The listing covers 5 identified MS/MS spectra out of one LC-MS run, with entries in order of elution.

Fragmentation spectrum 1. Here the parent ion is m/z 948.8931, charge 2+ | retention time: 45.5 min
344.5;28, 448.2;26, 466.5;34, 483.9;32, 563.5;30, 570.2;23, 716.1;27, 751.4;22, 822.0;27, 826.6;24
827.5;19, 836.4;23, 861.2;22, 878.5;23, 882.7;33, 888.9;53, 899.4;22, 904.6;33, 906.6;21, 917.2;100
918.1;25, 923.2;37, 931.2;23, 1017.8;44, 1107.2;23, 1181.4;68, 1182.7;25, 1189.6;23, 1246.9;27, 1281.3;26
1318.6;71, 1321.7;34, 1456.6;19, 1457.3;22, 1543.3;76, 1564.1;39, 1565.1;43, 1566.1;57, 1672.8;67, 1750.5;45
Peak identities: 448.2 y3 +DWK; 1181.4 y9; 1456.6 y11 +FQ; 1543.3 y12 +S; 1672.8 y13 +E; 716.1 b6; 1107.2 b9 +EM[+15.9949]D; 1750.5 b14; 570.2 b5-H2O
Sequence: SHESFQEM[+15.9949]DLNDDWK [very high]
Formula: C80H113N21O31S | Precursor error: +4.4 ppm | Protein: Peptidyl-prolyl cis-trans isomerase FKBP14 (FKBP14, Q9NWM8) | Position in protein: 140-154 | Residues whose order the peaks leave open: S1-H2, F5-Q6, E7-D9, L10-D12, D13-W14

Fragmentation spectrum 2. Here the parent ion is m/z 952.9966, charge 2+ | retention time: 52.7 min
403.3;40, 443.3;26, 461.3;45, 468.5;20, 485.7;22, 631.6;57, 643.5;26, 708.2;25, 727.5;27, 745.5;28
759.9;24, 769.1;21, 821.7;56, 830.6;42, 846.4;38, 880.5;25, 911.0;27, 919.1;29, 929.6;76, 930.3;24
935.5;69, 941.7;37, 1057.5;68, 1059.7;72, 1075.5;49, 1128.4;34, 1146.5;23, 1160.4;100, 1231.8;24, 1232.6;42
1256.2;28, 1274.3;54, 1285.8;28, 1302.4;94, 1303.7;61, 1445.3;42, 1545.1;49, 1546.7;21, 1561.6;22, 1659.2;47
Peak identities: 461.3 y4; 631.6 y6 +GL; 830.6 y8 +AQ; 1059.7 y10 +TQ; 1160.4 y11 +T; 1231.8 y12 +A; 1302.4 y13 +A; 403.3 b3 +C[+71.0371]LD; 745.5 b7; 846.4 b8 +T; 1075.5 b10 +TQ; 1146.5 b11 +A; 443.3 y4-H2O; 727.5 b7-H2O; 1057.5 b10-H2O
Sequence: C[+71.0371]LDSIAATTQAQGLTNVK [high]
Protein: Methyltransferase-like 26 (METTL26, Q96S19) | Position in protein: 63-80

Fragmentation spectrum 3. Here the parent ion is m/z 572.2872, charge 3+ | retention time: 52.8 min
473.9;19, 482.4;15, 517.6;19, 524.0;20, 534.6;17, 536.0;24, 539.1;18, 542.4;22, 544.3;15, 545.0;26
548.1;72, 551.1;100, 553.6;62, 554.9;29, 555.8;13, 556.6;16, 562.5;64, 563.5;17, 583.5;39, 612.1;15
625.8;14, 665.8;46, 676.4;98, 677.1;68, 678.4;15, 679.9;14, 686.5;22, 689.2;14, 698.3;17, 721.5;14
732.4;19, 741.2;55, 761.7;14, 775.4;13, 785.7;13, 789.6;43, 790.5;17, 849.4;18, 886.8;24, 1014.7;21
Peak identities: 548.1 y9 2+; 676.4 y11 2+ +WA; 741.2 y12 2+ +E; 534.6 b9 2+; 721.5 b12 2+ +PEF; 583.5 y10 2+ or b10 2+
Sequence: M[+15.9949]SEWAPRPPPEFVR [high]
Formula: C78H115N21O21S | Precursor error: +5.9 ppm | Protein: PRKR-interacting protein 1 (PRKRIP1, Q9H875) | Position in protein: 52-65 | Residues whose order the peaks leave open: M1-S2, W4-A5, P6-P9, P10-F12, V13-R14

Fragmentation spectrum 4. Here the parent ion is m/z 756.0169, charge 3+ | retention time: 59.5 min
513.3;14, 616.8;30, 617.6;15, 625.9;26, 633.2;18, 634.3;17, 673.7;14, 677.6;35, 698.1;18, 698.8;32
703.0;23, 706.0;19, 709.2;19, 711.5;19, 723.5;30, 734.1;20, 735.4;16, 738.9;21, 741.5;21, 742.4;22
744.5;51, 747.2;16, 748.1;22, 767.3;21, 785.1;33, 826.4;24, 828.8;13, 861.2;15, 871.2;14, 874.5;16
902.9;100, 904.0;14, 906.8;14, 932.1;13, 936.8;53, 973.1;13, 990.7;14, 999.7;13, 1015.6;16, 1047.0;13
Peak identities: 677.6 y12 2+; 706.0 y13 2+ +G; 785.1 y15 2+ +AS; 698.1 b7; 625.9 b13 2+; 711.5 b15 2+ +NG; 616.8 y5 or b13-H2O 2+
Sequence: [+42.0106]-AGVEEVAASGSHLNGDLDPDDR [high]
Formula: C92H144N28O39 | Precursor error: +6.3 ppm | Protein: Methionine aminopeptidase 2 (METAP2, P50579) | Position in protein: 2-23 | Residues whose order the peaks leave open: A1-A7, A8-S9, S11-L13, N14-G15, D16-R22

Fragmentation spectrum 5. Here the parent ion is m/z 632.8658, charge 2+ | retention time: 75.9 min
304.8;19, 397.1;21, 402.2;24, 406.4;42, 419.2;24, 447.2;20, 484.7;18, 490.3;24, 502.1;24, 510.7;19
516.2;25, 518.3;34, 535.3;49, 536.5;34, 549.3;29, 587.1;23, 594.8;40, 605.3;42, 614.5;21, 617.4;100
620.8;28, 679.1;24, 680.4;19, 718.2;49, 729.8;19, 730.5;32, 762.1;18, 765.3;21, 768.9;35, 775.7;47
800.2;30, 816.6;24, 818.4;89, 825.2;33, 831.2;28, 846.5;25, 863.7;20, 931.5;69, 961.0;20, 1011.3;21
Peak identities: 406.4 y4; 535.3 y5 +E; 818.4 y8 +AVL; 931.5 y9 +L; 447.2 b4; 518.3 b5 +A; 617.4 b6 +V; 730.5 b7 +L; 419.2 a4; 490.3 a5
Sequence: YGLLAVLETSAK [very high]
Formula: C58H97N13O18 | Precursor error: +7.6 ppm | Protein: Ras-related protein Rab-19 (RAB19, A4D1S5) | Position in protein: 152-163 | Residues whose order the peaks leave open: Y1-L3, T9-K12

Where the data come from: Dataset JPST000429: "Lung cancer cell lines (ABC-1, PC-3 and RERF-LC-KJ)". Biological source: Homo sapiens. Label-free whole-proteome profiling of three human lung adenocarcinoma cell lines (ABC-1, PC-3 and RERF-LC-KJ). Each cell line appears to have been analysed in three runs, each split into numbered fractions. Sample details: strain: ABC-1; material: cells; health: lung adenocarcinoma. Digest: trypsin. The peptide ions were fragmented by CID; the mass spectrometer was LTQ Orbitrap. Fragments were measured at unit resolution, so match them within 0.5 m/z.